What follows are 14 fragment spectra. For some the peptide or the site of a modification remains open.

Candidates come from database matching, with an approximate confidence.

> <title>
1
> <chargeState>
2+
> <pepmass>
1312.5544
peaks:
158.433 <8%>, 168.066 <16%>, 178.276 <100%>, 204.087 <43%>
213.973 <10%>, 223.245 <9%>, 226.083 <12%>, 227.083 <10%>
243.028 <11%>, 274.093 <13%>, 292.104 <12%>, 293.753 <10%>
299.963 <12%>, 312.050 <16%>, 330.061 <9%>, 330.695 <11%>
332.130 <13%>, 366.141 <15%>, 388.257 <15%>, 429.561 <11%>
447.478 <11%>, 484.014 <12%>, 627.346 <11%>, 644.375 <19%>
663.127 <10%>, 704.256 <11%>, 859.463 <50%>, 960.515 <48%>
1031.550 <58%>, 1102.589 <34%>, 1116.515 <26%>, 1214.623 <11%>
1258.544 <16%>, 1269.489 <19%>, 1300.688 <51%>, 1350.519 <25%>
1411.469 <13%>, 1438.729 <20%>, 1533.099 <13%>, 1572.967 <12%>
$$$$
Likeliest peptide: not identified

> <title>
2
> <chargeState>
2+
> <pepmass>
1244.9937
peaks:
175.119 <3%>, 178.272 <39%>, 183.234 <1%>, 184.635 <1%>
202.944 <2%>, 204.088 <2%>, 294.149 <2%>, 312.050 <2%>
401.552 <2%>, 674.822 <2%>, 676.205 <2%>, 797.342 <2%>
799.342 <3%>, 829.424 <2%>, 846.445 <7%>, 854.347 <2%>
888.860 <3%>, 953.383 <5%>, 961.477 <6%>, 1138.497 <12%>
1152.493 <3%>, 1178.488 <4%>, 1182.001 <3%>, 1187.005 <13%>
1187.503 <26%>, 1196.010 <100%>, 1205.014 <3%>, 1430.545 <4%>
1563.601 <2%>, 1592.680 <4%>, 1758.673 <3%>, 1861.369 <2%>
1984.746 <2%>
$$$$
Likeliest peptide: unidentified

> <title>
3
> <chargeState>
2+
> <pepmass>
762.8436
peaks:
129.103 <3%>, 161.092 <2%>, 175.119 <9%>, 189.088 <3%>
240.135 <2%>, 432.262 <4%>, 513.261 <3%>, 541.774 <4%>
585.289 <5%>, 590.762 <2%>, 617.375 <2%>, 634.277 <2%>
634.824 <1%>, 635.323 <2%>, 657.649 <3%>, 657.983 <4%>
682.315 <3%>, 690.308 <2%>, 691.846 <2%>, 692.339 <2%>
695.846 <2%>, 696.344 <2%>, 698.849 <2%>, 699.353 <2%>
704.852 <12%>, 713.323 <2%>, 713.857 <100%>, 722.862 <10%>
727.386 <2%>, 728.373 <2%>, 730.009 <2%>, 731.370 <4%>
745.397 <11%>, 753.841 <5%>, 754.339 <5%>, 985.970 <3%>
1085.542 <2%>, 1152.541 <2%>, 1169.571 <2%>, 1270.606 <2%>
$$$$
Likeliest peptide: ASVSGPNS[Phospho]PSETRR
Estimated probability: 99%
Other possibilities: none found
Modifications: phosphorylation on S8
Ions assigned: 175.119 is y1 +R, 745.397 is y6, 590.762 is y10 2+, 634.277 is y11 2+ +S, 727.386 is y6-H2O, 728.373 is y6-NH3, 513.261 is y9-H3PO4 2+, 541.774 is y10-H3PO4 2+, 1169.571 is y11-H3PO4, 585.289 is y11-H3PO4 2+, 634.824 is y12-H3PO4 2+, 240.135 is b3-H2O, 682.315 is b8-H3PO4, 713.857 is p-H3PO4 2+, 753.841 is p-H2O 2+, 754.339 is p-NH3 2+, 635.323 is y12-H3PO4 2+ isotope

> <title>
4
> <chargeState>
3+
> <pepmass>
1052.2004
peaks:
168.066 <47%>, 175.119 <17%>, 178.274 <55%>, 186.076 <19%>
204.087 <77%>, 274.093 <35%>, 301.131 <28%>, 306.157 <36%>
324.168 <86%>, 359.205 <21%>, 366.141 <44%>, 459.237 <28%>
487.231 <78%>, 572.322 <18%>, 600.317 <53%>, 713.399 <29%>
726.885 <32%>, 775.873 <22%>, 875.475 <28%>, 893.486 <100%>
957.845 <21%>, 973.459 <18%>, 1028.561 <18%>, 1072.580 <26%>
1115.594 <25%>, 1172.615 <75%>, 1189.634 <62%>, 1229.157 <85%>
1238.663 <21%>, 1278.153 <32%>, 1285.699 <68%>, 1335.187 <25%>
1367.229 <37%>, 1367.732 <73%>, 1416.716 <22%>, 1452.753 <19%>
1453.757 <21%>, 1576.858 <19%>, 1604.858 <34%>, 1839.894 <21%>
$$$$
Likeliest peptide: no confident match

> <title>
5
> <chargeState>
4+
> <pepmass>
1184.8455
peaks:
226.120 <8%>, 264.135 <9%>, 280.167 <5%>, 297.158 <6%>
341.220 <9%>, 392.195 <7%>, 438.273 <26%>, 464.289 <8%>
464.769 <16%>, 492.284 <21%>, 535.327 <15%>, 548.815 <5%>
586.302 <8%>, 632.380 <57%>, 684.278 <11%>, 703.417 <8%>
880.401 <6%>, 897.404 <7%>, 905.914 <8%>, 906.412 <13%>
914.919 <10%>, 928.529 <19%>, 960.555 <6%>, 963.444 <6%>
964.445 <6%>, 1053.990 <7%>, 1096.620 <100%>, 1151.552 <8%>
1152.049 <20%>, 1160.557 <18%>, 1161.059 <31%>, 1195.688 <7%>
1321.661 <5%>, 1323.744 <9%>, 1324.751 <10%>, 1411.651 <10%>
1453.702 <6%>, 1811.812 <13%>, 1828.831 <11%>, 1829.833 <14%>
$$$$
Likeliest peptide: no confident match

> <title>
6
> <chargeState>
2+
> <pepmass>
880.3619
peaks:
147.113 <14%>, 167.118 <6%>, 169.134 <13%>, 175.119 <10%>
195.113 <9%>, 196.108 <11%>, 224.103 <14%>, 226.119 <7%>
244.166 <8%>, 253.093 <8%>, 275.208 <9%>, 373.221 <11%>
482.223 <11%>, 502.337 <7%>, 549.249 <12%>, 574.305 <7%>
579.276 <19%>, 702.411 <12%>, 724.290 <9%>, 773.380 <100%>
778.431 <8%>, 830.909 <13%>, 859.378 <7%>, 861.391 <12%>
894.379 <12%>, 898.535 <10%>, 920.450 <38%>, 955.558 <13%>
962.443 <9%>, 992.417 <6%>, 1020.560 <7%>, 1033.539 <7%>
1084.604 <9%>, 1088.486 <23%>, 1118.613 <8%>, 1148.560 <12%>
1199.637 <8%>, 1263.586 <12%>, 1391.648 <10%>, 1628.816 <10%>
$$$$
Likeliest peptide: NS[Phospho]SQDDLFPTSDTPR
Estimated probability: 75%
Other possibilities: NSS[Phospho]QDDLFPTSDTPR, probability 25%
Positional isomers that this scan does not fully resolve.
Ions assigned (best match): 175.119 is y1 +R, 373.221 is y3 +TP, 773.380 is y7, 920.450 is y8 +F, 1033.539 is y9 +L, 1148.560 is y10 +D, 1263.586 is y11 +D, 1391.648 is y12 +Q

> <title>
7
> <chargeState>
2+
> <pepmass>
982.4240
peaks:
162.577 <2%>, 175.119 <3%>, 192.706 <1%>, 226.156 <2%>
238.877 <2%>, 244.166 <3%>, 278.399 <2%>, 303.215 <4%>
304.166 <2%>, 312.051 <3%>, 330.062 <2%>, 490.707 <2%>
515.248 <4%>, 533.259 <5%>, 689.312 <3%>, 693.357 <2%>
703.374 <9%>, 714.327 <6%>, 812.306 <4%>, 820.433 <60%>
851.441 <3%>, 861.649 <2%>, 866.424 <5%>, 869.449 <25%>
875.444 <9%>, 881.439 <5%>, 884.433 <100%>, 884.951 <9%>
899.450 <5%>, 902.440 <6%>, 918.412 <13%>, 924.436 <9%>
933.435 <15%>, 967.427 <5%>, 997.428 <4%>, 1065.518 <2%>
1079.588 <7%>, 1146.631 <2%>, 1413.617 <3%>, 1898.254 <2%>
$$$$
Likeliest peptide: unassigned

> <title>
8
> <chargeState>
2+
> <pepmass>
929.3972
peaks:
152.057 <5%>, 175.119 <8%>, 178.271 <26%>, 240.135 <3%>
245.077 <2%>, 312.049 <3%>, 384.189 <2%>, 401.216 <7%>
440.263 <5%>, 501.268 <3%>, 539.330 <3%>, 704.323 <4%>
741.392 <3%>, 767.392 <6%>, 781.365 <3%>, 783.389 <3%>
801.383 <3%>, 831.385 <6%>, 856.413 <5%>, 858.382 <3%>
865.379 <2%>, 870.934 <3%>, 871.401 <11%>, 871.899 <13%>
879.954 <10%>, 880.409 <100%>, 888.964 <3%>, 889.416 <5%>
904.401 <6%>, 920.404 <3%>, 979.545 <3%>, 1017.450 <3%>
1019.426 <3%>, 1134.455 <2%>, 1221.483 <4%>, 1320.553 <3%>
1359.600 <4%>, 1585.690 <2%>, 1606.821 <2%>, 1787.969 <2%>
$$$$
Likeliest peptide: RS[Phospho]LTVSDDAESSEPER
Estimated probability: 55%
Other possibilities: RSLT[Phospho]VSDDAESSEPER, probability 45%
Positional isomers that this scan does not fully resolve.
Ions assigned (best match): 175.119 is y1 +R, 401.216 is y3 +PE, 704.323 is y6 +SSE, 904.401 is y8 +AE, 1019.426 is y9 +D, 1134.455 is y10 +D, 1221.483 is y11 +S, 1320.553 is y12 +V, 384.189 is y3-NH3, 440.263 is b4-H3PO4, 539.330 is b5-H3PO4, 741.392 is b7-H3PO4, 856.413 is b8-H3PO4, 1359.600 is b13-H3PO4, 1585.690 is b15-H3PO4, 880.409 is p-H3PO4 2+, 920.404 is p-H2O 2+

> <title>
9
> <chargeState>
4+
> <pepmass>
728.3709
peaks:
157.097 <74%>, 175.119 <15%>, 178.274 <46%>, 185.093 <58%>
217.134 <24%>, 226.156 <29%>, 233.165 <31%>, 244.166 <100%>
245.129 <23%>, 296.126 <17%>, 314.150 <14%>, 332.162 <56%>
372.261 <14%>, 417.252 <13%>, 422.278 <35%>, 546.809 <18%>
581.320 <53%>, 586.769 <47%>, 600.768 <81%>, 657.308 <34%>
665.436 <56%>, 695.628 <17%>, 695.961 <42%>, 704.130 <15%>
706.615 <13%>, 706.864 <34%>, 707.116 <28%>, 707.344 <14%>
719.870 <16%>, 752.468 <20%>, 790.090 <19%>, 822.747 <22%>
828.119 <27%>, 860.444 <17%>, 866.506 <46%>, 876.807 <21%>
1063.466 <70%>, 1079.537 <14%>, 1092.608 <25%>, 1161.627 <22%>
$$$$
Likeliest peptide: not identified

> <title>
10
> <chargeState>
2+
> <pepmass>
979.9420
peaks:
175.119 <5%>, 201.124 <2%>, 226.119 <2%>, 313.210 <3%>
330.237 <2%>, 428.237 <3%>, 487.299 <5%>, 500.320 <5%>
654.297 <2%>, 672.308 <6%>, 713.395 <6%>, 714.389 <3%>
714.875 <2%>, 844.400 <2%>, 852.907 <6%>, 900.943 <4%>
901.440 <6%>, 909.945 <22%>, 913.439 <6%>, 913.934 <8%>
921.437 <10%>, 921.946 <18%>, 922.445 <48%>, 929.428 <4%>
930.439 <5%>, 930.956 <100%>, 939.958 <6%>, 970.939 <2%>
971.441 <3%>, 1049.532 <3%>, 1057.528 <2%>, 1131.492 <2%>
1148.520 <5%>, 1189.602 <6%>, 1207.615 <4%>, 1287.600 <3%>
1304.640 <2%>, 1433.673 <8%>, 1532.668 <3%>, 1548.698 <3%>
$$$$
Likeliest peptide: RRDEDMLYS[Phospho]PELAQR
Estimated probability: 99%
Other possibilities: none found
Modifications: phosphorylation on S9
Ions assigned: 175.119 is y1 +R, 487.299 is y4 +LAQ, 713.395 is y6 +PE, 313.210 is b2 +RR, 428.237 is b3 +D, 672.308 is b5 +ED, 1189.602 is y10-H3PO4, 1304.640 is y11-H3PO4, 1433.673 is y12-H3PO4, 1548.698 is y13-H3PO4, 852.907 is y14-H3PO4 2+, 654.297 is b5-H2O, 1148.520 is b9-H3PO4, 930.956 is p-H3PO4 2+, 970.939 is p-H2O 2+, 714.389 is y6 isotope, 971.441 is p-H2O 2+ isotope

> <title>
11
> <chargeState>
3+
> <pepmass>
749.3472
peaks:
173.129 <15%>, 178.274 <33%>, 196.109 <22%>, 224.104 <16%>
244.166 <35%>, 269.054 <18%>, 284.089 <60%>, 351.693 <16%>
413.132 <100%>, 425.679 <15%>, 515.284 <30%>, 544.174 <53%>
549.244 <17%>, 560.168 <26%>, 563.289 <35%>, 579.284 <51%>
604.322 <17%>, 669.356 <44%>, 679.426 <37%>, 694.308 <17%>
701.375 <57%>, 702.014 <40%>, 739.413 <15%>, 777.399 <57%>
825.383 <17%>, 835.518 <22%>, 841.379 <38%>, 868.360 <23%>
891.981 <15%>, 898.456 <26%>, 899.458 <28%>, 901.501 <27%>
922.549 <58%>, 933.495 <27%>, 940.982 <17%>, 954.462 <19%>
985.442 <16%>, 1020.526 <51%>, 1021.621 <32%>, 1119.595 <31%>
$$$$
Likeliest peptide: none found

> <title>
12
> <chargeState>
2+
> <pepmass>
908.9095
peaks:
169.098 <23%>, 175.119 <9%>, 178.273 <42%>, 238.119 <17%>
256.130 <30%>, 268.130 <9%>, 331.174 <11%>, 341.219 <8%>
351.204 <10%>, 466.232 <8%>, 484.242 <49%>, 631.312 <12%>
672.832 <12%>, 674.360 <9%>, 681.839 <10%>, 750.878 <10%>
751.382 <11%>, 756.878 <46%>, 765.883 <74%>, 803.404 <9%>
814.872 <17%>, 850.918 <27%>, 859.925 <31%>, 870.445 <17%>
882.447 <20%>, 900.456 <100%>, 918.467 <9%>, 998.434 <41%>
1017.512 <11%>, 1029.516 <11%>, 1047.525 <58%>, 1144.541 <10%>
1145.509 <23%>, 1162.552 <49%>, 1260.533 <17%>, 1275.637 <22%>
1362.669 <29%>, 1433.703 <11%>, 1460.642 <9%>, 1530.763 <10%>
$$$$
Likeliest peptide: TSPASLDFPESQKS[Phospho]SR
Estimated probability: 45%
Other possibilities: TSPASLDFPESQKSS[Phospho]R, probability 40%; TSPASLDFPES[Phospho]QKSSR, probability 10%
Positional isomers that this scan does not fully resolve.
Ions assigned (best match): 175.119 is y1 +R, 998.434 is y8, 1145.509 is y9 +F, 1460.642 is y12 +SLD, 814.872 is y14 2+ +PA, 331.174 is y3-H3PO4, 674.360 is y6-H3PO4, 803.404 is y7-H3PO4, 900.456 is y8-H3PO4, 1047.525 is y9-H3PO4, 1162.552 is y10-H3PO4, 1275.637 is y11-H3PO4, 1362.669 is y12-H3PO4, 681.839 is y12-H3PO4 2+, 1433.703 is y13-H3PO4, 1530.763 is y14-H3PO4, 765.883 is y14-H3PO4 2+, 268.130 is b3-H2O, 859.925 is p-H3PO4 2+, 169.098 is int. PA, 238.119 is int. SPA-H2O, 256.130 is int. SPA, 484.242 is int. PASLD, 631.312 is int. PASLDF

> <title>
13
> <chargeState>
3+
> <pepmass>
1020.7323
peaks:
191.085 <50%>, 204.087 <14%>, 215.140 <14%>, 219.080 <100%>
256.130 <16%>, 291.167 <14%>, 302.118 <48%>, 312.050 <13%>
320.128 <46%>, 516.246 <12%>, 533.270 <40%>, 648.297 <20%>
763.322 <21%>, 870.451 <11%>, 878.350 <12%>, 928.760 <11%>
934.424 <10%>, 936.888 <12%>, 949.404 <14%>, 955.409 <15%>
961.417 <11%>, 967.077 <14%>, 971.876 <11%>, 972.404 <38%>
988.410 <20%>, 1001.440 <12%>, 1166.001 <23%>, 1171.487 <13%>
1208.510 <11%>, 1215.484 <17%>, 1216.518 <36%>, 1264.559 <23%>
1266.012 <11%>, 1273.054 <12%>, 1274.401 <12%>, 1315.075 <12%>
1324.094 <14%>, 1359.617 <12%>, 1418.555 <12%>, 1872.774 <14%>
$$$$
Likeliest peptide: no peptide assigned

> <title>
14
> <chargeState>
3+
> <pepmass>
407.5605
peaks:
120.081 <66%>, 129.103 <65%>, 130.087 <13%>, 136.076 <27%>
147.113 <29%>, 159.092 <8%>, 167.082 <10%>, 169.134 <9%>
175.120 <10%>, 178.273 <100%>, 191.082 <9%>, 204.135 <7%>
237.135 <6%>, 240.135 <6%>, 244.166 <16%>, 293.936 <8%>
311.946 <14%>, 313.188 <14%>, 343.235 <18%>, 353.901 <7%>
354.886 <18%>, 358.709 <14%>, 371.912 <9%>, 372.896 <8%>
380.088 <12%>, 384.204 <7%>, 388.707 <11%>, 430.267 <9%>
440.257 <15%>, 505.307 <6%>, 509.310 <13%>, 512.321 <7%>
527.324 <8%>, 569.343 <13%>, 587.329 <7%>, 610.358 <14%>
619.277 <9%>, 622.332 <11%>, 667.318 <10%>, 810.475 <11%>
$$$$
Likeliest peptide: LKATVT[Phospho]PSPVK
Estimated probability: 85%
Other possibilities: LKAT[Phospho]VTPSPVK, probability 10%
Positional isomers that this scan does not fully resolve.
Modifications: phosphorylation on T6
Ions assigned (best match): 147.113 is y1 +K, 343.235 is y3 +PV, 430.267 is y4 +S, 527.324 is y5 +P, 129.103 is y1-H2O, 130.087 is y1-NH3, 509.310 is y5-H2O, 610.358 is y6-H3PO4, 810.475 is y8-H3PO4, 505.307 is y10-H3PO4 2+

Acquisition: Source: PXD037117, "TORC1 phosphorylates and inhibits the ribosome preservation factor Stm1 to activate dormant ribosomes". The study's record names Saccharomyces cerevisiae and Homo sapiens. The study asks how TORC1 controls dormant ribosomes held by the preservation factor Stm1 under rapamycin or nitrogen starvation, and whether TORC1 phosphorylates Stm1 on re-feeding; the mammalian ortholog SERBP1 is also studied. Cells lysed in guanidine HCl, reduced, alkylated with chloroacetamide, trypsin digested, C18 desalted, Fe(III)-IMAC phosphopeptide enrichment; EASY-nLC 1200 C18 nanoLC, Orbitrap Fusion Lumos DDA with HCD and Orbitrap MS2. Source instrument: Orbitrap Fusion Lumos.